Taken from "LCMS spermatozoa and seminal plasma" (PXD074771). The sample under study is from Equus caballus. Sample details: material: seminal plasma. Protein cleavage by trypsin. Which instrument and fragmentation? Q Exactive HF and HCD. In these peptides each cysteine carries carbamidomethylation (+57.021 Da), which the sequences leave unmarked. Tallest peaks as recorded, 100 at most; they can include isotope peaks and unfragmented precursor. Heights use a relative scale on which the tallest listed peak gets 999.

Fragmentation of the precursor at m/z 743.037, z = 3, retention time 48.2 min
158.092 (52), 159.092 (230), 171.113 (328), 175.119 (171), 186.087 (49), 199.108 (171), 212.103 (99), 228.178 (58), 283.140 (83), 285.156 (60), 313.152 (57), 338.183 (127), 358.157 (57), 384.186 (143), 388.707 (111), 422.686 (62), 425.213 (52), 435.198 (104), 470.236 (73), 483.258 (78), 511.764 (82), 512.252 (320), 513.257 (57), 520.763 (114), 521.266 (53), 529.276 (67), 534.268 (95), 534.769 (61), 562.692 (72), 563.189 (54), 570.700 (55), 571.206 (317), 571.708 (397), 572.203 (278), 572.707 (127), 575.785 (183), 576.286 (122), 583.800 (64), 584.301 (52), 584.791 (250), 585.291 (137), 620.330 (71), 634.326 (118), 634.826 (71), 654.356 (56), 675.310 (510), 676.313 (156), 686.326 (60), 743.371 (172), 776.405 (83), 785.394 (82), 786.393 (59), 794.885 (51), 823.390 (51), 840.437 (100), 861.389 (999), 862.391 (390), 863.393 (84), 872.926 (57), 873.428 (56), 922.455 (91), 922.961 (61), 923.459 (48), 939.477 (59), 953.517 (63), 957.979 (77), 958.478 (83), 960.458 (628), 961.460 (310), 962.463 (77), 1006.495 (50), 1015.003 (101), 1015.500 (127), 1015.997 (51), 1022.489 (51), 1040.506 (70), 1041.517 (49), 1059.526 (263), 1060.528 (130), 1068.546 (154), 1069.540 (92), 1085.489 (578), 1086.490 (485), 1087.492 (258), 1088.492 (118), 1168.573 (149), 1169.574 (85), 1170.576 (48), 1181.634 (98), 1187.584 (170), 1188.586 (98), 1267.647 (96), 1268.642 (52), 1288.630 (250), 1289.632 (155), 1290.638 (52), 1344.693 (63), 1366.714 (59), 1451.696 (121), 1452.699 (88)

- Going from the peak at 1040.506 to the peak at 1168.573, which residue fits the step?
  Gap 128.067: glutamine (Q), residue mass 128.059.

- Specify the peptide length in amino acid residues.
  19 residues long.

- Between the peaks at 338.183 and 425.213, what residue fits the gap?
  The spacing of 87.030 matches serine (S), whose residue mass is 87.032.

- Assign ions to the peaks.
  158.092: y1-NH3, 159.092: imm(W), 171.113: a2, 175.119: y1, 186.087: int(NA), 199.108: b2, 212.103: int(PN), 283.140: int(PNA), 285.156: a3, 313.152: b3, 338.183: y2, 384.186: b4, 388.707: b8++, 422.686: y6-NH3++, 425.213: y3, 470.236: b9++, 483.258: b5, 512.252: y4, 513.257: y4 iso1, 520.763: b10++, 521.266: b10++ iso1, 575.785: b11-H2O++, 576.286: b11-H2O++ iso1, 584.791: b11++, 585.291: b11++ iso1, 634.326: b12++, 634.826: b12++ iso1, 675.310: y5, 676.313: y5 iso1, 776.405: b8, 794.885: y12++, 823.390: y13++, 861.389: y6, 862.391: y6 iso1, 863.393: y6 iso2, 872.926: y14++, 873.428: y14++ iso1, 922.455: y15++, 922.961: y15++ iso1, 923.459: y15++ iso2, 939.477: b9, 957.979: y16++, 958.478: y16++ iso1, 960.458: y7, 961.460: y7 iso1, 962.463: y7 iso2, 1006.495: y17-NH3++, 1015.003: y17++, 1015.500: y17++ iso1, 1015.997: y17++ iso2, 1040.506: b10, 1041.517: b10 iso1, 1059.526: y8, 1060.528: y8 iso1, 1168.573: b11, 1169.574: b11 iso1, 1170.576: b11 iso2, 1187.584: y9, 1188.586: y9 iso1, 1267.647: b12, 1268.642: b12 iso1, 1288.630: y10, 1289.632: y10 iso1, 1290.638: y10 iso2, 1366.714: b13, 1451.696: y11, 1452.699: y11 iso1

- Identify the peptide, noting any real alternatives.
  TPNAVVGHYTQVVWYSSYR
Reliability: 0.99

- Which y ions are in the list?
  y1, y2, y3, y4, y5, y6, y7, y8, y9, y10, y11, y12, y13, y14, y15, y16 and y17.

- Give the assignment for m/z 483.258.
  m/z 483.258 is due to b5, that is, the first 5 residues (TPNAV), charge 1+.

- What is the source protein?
  Cysteine-rich secretory protein 3 (CRISP3, O19010), residues 131 to 149 (not unique: other genes encoding it, 1).